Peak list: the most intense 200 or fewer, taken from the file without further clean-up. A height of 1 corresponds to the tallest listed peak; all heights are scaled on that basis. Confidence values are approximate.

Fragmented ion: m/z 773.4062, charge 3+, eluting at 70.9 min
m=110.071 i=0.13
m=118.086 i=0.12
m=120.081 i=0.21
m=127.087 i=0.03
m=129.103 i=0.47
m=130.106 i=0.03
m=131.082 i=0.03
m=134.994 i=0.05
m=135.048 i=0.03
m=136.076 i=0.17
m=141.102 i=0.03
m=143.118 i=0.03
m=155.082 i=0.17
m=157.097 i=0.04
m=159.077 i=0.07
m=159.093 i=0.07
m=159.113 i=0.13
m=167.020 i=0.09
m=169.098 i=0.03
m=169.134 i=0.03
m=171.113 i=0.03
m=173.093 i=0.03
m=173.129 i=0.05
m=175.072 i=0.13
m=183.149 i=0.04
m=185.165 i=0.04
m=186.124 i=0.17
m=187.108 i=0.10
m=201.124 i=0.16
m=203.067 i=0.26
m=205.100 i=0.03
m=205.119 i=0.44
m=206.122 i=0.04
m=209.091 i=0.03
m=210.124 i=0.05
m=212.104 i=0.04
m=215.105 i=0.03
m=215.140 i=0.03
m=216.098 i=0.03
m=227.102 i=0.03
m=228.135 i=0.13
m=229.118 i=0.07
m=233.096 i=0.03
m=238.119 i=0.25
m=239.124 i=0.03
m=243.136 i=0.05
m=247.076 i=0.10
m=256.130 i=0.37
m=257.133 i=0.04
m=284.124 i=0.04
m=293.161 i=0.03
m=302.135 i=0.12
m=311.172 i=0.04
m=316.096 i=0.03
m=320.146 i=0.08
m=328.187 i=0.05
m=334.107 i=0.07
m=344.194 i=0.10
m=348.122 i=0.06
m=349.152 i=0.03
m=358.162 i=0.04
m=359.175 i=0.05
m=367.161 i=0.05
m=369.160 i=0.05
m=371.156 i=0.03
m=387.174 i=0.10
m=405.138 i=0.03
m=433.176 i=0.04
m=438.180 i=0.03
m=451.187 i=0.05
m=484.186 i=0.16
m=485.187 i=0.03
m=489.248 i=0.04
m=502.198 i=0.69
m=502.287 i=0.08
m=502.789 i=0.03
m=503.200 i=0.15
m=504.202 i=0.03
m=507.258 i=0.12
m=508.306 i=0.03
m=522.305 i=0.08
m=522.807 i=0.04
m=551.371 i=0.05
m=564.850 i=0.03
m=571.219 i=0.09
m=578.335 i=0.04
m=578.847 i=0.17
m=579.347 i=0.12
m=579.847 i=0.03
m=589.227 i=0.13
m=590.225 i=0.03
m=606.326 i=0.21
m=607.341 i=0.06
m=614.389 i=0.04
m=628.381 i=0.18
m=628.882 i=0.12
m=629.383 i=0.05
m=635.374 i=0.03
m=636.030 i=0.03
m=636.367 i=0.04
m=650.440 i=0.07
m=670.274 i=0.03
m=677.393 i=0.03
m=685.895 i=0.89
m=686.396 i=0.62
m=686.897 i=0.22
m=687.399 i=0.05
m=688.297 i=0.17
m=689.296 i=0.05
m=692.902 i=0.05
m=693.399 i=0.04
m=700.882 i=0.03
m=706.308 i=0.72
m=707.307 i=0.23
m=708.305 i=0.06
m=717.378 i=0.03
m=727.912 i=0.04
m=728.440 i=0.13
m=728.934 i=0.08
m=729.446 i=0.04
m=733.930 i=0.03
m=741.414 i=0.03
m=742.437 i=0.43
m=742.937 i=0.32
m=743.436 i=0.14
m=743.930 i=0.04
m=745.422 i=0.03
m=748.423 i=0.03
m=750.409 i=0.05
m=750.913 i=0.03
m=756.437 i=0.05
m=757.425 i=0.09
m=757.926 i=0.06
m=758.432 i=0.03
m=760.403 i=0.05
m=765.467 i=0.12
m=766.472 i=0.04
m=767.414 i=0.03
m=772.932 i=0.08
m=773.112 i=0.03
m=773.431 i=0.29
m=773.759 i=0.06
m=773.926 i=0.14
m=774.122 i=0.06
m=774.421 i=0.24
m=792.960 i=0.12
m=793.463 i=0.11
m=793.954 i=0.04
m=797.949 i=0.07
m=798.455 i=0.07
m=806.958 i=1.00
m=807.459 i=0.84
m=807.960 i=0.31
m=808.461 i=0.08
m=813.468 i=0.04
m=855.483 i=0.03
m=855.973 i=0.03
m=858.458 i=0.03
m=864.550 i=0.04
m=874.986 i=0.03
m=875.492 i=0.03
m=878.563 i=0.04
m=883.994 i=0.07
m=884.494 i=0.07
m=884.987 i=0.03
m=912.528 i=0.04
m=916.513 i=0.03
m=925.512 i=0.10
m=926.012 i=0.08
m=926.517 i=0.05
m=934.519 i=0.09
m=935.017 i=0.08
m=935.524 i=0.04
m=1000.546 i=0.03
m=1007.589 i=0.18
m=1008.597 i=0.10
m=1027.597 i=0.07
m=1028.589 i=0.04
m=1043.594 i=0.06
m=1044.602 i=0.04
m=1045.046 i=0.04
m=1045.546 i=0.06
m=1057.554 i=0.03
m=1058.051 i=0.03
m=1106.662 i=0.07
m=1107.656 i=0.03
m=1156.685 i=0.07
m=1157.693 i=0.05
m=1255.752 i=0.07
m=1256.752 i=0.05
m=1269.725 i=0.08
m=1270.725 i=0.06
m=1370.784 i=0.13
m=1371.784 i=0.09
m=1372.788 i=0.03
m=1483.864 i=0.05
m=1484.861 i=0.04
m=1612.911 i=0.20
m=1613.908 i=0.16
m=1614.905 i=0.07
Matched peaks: 118.086 y1 +V, 205.119 y2 +S, 320.146 y3 +D, 451.187 y4 +M, 706.308 y7 +PGT, 159.077 b2 +TG, 216.098 b3 +G, 344.194 b4 +K, 507.258 b5 +Y, 606.326 b6 +V, 1043.594 b10, 522.305 b10^2+, 1156.685 b11 +L, 578.847 b11^2+, 1255.752 b12 +V, 628.381 b12^2+, 1370.784 b13 +D, 685.895 b13^2+, 1483.864 b14 +L, 742.437 b14^2+, 1612.911 b15 +E, 806.958 b15^2+, 855.483 b16^2+ +P, 883.994 b17^2+ +G, 934.519 b18^2+ +T, 1057.554 b20^2+ +MD, 187.108 y2-18, 302.135 y3-18, 433.176 y4-18, 688.297 y7-18, 489.248 b5-18, 733.930 b14-17^2+, 797.949 b15-18^2+, 874.986 b17-18^2+, 925.512 b18-18^2+, 131.082 a2, 578.335 a6, 127.087 internal-PG-28, 155.082 internal-PG, 175.072 internal-DS-28, 186.124 internal-GK, 201.124 internal-DL-28, 203.067 internal-DS, 205.100 internal-TM-28, 209.091 internal-EP-18, 215.105 internal-VD, 215.140 internal-LE-28, 227.102 internal-EP, 229.118 internal-DL, 233.096 internal-TM, 238.119 internal-PGT-18, 243.136 internal-LE, 247.076 internal-MD, 256.130 internal-PGT, 284.124 internal-EPG, 316.096 internal-MDS-18, 328.187 internal-LVD, 334.107 internal-MDS, 348.122 internal-TMD, 358.162 internal-DLE, 387.174 internal-PGTM, 502.198 internal-PGTMD, 551.371 internal-PRAIL, 589.227 internal-PGTMDS, 650.440 internal-PRAILV, 136.076 imm Y, 206.122 y2 13C, 239.124 internal-PGT-18 13C, 257.133 internal-PGT 13C, 503.200 internal-PGTMD 13C, 504.202 internal-PGTMD 13C2, 522.807 b10^2+ 13C, 579.347 b11^2+ 13C, 579.847 b11^2+ 13C2, 590.225 internal-PGTMDS 13C, 628.882 b12^2+ 13C, 629.383 b12^2+ 13C2, 686.396 b13^2+ 13C, 686.897 b13^2+ 13C2, 687.399 b13^2+ 13C3, 689.296 y7-18 13C, 707.307 y7 13C, 708.305 y7 13C2, 742.937 b14^2+ 13C, 743.436 b14^2+ 13C2, 798.455 b15-18^2+ 13C, 807.459 b15^2+ 13C, 807.960 b15^2+ 13C2, 808.461 b15^2+ 13C3, 875.492 b17-18^2+ 13C, 884.494 b17^2+ 13C, 926.012 b18-18^2+ 13C, 926.517 b18-18^2+ 13C2, 935.017 b18^2+ 13C, 935.524 b18^2+ 13C2, 1044.602 b10 13C, 1058.051 b20^2+ 13C, 1157.693 b11 13C, 1256.752 b12 13C, 1371.784 b13 13C, 1372.788 b13 13C2, 1484.861 b14 13C, 1613.908 b15 13C, 1614.905 b15 13C2
Leading candidate: TGGKYVPRAILVDLEPGTMDSV, 99%
Chemical formula: C102H168N26O33S
Calculated mass: 2317.1988 Da
Error: -0.9 ppm
Explained intensity: 70%
Bonds covered: 17 of 21
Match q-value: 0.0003
Protein match: Tubulin beta chain (TUBB, P07437)
Location: 55-76
Taxon: Homo sapiens
Order not fixed by the main ion series: T1-G2, P7-I10

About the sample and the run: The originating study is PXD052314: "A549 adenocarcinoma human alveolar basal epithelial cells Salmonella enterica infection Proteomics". The study covers Escherichia coli and Homo sapiens. The study asks whether proteasome-derived peptides act as antimicrobial defense peptides and how proteasome composition changes during bacterial infection. A549 lung epithelial cells were infected with Salmonella enterica for 1 or 4 hours in triplicate and analysed by whole-cell shotgun proteomics, peptidomics of proteasome-derived peptides (MAPP) and proteasome pull-down proteomics. Undigested sample; no protease applied. Instrument and fragmentation method: Orbitrap Exploris 480, HCD.